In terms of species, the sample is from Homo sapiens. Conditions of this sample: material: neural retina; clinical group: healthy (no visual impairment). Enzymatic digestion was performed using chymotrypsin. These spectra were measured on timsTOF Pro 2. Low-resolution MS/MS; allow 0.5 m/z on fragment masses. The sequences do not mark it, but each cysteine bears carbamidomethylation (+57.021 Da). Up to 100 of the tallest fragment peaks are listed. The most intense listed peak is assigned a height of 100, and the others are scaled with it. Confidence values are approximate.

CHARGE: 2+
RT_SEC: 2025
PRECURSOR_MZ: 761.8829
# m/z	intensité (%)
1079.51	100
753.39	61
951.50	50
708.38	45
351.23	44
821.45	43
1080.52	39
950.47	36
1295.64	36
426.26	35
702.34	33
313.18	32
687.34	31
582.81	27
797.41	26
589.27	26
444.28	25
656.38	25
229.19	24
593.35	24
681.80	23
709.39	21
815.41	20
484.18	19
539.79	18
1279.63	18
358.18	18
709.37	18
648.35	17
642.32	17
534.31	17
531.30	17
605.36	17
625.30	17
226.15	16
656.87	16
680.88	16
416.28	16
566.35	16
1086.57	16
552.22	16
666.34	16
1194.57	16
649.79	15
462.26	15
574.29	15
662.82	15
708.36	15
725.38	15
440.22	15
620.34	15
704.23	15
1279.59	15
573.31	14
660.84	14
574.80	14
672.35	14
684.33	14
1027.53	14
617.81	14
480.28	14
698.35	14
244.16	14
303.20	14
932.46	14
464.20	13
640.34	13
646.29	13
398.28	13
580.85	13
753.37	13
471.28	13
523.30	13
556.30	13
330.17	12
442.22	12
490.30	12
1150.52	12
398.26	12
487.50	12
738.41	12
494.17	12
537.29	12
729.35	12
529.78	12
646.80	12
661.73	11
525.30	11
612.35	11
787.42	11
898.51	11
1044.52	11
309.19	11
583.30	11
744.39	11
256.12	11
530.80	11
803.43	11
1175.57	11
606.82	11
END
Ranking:
1) GSVSIEEIDLEGKF: 99%
Elemental formula: C67H107N15O25; Mass error: -3.3 ppm; Cleavages seen: 8 of 13; Source protein: Lamin-B2 (LMNB2, Q03252); Measured neutral mass: 1521.751 Da; Residues the ladder does not order: G1-V3, S4-I5, G12-F14
Peak assignments:
226.15,b3-H2O
244.16,b3
303.20,a4
313.18,b4-H2O
351.23,y3
416.28,a5
426.26,b5-H2O
444.28,b5
462.26,y4-H2O
480.28,y4
573.31,b6
593.35,y5
640.34,y11(2+)
684.33,b7-H2O
702.34,b7
708.38,y6
709.37,y6 M+1
797.41,b8-H2O
803.43,y7-H2O
815.41,b8
821.45,y7
932.46,y8-H2O
950.47,y8
1079.51,y9
1080.52,y9 M+1
1175.57,y10-NH3
1279.63,y11